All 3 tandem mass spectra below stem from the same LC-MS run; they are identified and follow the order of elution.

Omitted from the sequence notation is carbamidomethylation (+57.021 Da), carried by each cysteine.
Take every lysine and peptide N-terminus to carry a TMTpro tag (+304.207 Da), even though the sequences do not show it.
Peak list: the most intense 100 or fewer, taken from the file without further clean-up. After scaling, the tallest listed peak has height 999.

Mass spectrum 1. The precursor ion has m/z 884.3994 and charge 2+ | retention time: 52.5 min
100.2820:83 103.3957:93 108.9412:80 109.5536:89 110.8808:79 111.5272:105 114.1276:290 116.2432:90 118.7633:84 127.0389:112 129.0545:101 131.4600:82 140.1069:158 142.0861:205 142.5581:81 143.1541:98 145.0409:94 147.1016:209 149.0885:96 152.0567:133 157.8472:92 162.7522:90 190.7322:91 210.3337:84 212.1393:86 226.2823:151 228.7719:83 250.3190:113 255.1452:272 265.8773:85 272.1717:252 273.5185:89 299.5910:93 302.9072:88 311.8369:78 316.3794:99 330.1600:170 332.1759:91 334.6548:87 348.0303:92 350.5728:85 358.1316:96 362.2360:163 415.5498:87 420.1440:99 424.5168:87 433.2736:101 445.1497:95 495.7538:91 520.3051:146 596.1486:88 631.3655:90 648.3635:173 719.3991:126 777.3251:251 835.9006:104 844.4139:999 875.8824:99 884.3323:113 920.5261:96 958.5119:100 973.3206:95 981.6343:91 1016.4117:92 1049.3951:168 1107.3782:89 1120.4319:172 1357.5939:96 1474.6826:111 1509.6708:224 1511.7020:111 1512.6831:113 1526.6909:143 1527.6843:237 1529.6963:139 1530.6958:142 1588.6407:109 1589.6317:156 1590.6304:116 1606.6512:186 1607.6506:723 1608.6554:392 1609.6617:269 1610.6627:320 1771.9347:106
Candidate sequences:
1. GASQAGMTGY[+79.9663]GMPR: high
Precursor mass error: +2.1 ppm
Fragment assignments:
y2-NH3: 255.1452
y2: 272.1717
b1: 362.2360
b2: 433.2736
b3: 520.3051
b4: 648.3635
b5: 719.3991
precursor-NH3^2: 875.8824
y9: 1049.3951
y10: 1120.4319

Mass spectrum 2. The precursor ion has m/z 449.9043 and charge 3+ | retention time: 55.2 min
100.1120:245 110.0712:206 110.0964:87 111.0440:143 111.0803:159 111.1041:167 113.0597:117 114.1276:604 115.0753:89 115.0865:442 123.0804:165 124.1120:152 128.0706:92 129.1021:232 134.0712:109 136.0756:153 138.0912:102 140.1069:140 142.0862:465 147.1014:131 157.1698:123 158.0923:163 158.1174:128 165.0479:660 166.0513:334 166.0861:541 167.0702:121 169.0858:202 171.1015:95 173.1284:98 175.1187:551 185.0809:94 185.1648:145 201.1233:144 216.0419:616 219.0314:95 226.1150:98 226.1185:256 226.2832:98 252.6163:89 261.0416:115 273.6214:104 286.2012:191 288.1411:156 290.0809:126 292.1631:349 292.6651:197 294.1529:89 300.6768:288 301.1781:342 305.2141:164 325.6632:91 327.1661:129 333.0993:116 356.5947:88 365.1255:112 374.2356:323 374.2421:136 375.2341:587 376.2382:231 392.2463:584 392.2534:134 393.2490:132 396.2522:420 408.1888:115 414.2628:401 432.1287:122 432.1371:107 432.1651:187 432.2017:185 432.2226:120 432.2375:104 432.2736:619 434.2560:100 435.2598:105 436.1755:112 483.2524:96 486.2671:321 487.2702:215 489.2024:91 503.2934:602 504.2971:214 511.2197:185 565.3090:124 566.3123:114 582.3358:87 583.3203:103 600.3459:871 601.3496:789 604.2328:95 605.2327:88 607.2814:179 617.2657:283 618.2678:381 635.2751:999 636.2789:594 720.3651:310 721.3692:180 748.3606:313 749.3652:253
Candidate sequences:
1. SY[+79.9663]LPQTVR: very high
Precursor mass error: -0.7 ppm
Protein match: Interleukin-6 receptor subunit beta (IL6ST, P40189)
Fragment assignments:
imm Y: 136.0756
y1-NH3: 158.0923
y1: 175.1187
imm Y(ph): 216.0419
y5-NH3^2: 292.1631
y5-NH3^2+i: 292.6651
y5^2: 300.6768
whole tag: 305.2141
internal PQT: 327.1661
y3: 375.2341
y3+i: 376.2382
b1: 392.2463
b1+i: 393.2490
y4-NH3: 486.2671
y4-NH3+i: 487.2702
y4: 503.2934
y4+i: 504.2971
y5-H2O: 582.3358
y5-NH3: 583.3203
y5: 600.3459
a2: 607.2814
b2-H2O: 617.2657
b2: 635.2751
b2+i: 636.2789
a3: 720.3651
a3+i: 721.3692
b3: 748.3606
b3+i: 749.3652

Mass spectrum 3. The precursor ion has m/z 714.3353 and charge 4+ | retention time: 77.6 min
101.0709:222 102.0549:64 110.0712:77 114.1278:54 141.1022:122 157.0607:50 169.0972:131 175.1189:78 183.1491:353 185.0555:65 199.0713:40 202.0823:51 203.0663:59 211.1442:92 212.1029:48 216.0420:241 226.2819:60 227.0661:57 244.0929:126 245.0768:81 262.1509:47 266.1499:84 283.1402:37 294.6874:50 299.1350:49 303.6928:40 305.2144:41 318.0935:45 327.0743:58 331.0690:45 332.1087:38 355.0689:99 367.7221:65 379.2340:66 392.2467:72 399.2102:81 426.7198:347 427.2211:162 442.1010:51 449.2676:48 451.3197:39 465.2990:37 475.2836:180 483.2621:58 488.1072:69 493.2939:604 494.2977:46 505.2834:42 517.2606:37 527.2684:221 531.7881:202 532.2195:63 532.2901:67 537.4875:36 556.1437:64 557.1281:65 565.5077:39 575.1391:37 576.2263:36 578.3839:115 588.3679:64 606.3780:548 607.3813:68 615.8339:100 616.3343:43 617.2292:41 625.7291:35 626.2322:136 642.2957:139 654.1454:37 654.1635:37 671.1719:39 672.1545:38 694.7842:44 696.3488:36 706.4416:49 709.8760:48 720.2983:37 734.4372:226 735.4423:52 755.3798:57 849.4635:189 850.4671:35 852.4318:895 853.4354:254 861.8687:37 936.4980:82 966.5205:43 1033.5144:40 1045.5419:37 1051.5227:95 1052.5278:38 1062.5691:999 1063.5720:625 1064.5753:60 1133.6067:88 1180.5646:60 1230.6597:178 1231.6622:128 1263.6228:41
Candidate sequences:
1. STLQDSDEY[+79.9663]SNPAPLPLDQHSR: high
2. STLQDSDEYS[+79.9663]NPAPLPLDQHSR: very low
The site of the modification is ambiguous.
Precursor mass error: -0.8 ppm
Protein match: Leupaxin (LPXN, O60711)
Fragment assignments (best match):
imm Q: 101.0709
imm E: 102.0549
imm H: 110.0712
internal PA-CO: 141.1022
internal PA: 169.0972
y1: 175.1189
internal PL-CO: 183.1491
internal DS-H2O: 185.0555
internal SN: 202.0823
internal DS: 203.0663
internal PL: 211.1442
internal NP: 212.1029
imm Y(ph): 216.0420
internal DE-H2O: 227.0661
internal QD: 244.0929
internal DE: 245.0768
y2: 262.1509
internal PAP: 266.1499
internal NPA: 283.1402
internal SNP: 299.1350
whole tag: 305.2144
internal DSD: 318.0935
internal Y[+79.9663]S: 331.0690
internal SDE: 332.1087
internal PAPL: 379.2340
b1: 392.2467
y3: 399.2102
y7^2: 426.7198
y7^2+i: 427.2211
a2: 465.2990
b2-H2O: 475.2836
y8^2: 483.2621
internal DEY[+79.9663]: 488.1072
b2: 493.2939
b2+i: 494.2977
y4: 527.2684
y9^2: 531.7881
y9^2+i: 532.2901
internal SDEY[+79.9663]: 575.1391
a3: 578.3839
b3-H2O: 588.3679
b3: 606.3780
b3+i: 607.3813
y11^2: 615.8339
y11^2+i: 616.3343
y5: 642.2957
a4: 706.4416
b4: 734.4372
b4+i: 735.4423
y6: 755.3798
b5: 849.4635
b5+i: 850.4671
y7: 852.4318
y7+i: 853.4354
b6: 936.4980
b7-H2O: 1033.5144
y9-NH3: 1045.5419
b7: 1051.5227
b7+i: 1052.5278
y9: 1062.5691
y9+i: 1063.5720
y9+2i: 1064.5753
y10: 1133.6067
b8: 1180.5646
y11: 1230.6597
y11+i: 1231.6622

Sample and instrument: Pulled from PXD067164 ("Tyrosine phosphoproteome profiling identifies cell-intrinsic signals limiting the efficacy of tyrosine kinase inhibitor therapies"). Sampled organism(s): Homo sapiens. The sample: material: cultured cancer cells; medium: RPMI-1640 with 10% FBS; extract: phosphotyrosine peptide immunoprecipitation then Fe-NTA enrichment. Enzyme: trypsin. For these measurements the instrument was Orbitrap Exploris 480 and fragmentation was done by HCD.